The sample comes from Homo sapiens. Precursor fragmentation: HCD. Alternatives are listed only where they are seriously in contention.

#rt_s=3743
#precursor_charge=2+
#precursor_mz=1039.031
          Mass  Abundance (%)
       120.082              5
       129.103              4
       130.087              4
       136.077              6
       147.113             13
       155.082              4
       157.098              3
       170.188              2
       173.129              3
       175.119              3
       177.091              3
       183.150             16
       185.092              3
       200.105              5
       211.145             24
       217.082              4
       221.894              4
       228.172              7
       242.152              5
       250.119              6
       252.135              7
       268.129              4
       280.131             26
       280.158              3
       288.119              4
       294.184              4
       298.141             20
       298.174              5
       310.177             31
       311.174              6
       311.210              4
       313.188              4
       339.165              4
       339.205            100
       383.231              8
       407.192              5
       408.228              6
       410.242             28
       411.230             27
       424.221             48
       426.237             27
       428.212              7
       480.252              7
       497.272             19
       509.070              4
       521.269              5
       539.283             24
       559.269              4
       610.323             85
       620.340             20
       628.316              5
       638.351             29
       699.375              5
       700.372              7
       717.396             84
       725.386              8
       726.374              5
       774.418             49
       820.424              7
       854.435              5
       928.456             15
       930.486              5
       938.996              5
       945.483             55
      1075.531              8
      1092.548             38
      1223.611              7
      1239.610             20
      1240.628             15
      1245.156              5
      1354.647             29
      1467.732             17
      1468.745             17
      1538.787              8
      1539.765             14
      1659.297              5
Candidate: (ac)-ASPLQALDFFGNGPPVNYK
P(correct): 99%
Modified residues: acetylation on the N-terminus
Calculated mass: 2076.0316 Da
Intensity explained: 80%
Bond coverage: 13 of 18
From protein: Gamma-interferon-inducible lysosomal thiol reductase (IFI30, P13284)
Position in protein: 26-44
Peak annotations: int(PLQ) (339.205), b6 (610.323), y6 (717.396), y9 (945.483), y7 (774.418), y3 (424.221), y10 (1092.548), y2 (310.177), int(PLQALD) (638.351), y12 (1354.647), int(PLQA) (410.242), int(SPLQ) (426.237), b3-H2O (280.131), b5 (539.283), int(PL) (211.145), y5 (620.340), b3 (298.141), y11 (1239.610), y13 isotope (1468.745), y13 (1467.732), int(PL-CO) (183.150), y9-NH3 (928.456), y1 (147.113), y10-NH3 (1075.531), int(GPP) (252.135), b8-H2O (820.424), y6-NH3 (700.372), int(PVN) (311.174), immonium Y (136.077), int(PPVN) (408.228), y3-NH3 (407.192), int(QA) (200.105), b5-H2O (521.269), immonium F (120.082), int(LQ) (242.152), y1-NH3 (130.087), int(PPV) (294.184), y1-H2O (129.103), int(LQA) (313.188), int(GP) (155.082), int(SP) (185.092), int(SP-CO) (157.098)